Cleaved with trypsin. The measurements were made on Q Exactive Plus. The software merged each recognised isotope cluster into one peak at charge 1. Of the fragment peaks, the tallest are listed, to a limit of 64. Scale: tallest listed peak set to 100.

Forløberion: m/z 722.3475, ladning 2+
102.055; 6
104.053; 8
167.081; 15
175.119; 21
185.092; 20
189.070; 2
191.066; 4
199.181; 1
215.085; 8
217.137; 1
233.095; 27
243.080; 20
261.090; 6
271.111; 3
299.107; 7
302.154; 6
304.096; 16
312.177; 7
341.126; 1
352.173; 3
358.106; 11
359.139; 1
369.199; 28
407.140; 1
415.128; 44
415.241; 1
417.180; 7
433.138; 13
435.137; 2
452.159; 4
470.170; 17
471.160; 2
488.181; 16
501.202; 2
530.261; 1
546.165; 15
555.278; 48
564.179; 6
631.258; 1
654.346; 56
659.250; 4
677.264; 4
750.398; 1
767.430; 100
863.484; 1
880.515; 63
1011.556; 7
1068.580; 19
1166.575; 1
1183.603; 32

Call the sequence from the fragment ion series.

The 2+ precursor at m/z 722.3475 corresponds to a neutral mass of 1442.680 Da.

y fragments, read from the C-terminus, starting with one water and one proton (19.018):
y1 175.119: +156.101 = R
y2 312.177: +137.058 = H
y3 369.199: +57.022 = G
y4 555.278: +186.079 = W
y5 654.346: +99.068 = V
y6 767.430: +113.084 = L/I
y7 880.515: +113.085 = L/I
y8 1011.556: +131.041 = M
y9 1068.580: +57.024 = G
y10 1183.603: +115.023 = D
Remainder from the last y ion to MH+: 260.08 = a gap that could be E + M

b-ion series, N-terminus onward, starting at 1.007 (a proton):
b2 261.090: +260.083 = a gap that could be E + M
b4 433.138: +172.048 = a gap that could be D + G
b5 564.179: +131.041 = M
b6 677.264: +113.085 = L/I

Sequence with mass gaps: {260.083}DGMLLVWGHR. I and L are not distinguished.

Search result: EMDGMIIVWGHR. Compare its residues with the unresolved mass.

260.083: EM, 260.083 by calculation
Whole peptide: calculated 1442.680 Da, measured 1442.680.

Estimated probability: 99%
Peak annotations:
mz,ion
767.430,y6
880.515,y7
654.346,y5
555.278,y4
415.128,b4-H2O
1183.603,y10
369.199,y3
233.095,a2
175.119,y1
243.080,b2-H2O
1068.580,y9
304.096,int. MDG
546.165,b5-H2O
433.138,b4
358.106,b3-H2O
104.053,Imm-M
1011.556,y8
417.180,int. DGMI
312.177,y2
564.179,b5
102.055,a1
302.154,int. GMI
261.090,b2
659.250,b6-H2O
677.264,b6
352.173,y3-NH3
189.070,int. GM
435.137,int. MDGM
750.398,y6-NH3
863.484,y7-NH3
1166.575,y10-NH3